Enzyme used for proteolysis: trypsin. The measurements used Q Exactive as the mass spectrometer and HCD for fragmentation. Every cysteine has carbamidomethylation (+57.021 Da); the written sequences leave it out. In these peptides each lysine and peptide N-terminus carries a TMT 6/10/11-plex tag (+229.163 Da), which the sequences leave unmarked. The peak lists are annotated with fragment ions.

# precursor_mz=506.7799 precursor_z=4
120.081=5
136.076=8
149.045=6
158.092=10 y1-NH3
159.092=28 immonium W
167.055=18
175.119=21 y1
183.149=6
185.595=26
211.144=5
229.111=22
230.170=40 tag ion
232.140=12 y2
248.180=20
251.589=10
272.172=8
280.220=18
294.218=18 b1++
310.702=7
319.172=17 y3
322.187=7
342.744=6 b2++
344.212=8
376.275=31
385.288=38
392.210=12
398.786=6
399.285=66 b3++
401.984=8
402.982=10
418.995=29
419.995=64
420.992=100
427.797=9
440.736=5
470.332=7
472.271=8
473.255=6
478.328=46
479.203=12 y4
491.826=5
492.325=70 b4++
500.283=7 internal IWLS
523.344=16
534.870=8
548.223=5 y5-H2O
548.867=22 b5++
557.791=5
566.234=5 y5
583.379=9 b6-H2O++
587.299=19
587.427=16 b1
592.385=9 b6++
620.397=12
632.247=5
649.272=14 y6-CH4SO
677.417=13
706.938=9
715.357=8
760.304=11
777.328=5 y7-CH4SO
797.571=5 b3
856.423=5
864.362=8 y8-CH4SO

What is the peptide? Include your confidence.
KPIWLSQM(+15.99)SCSGR (prob. 90%)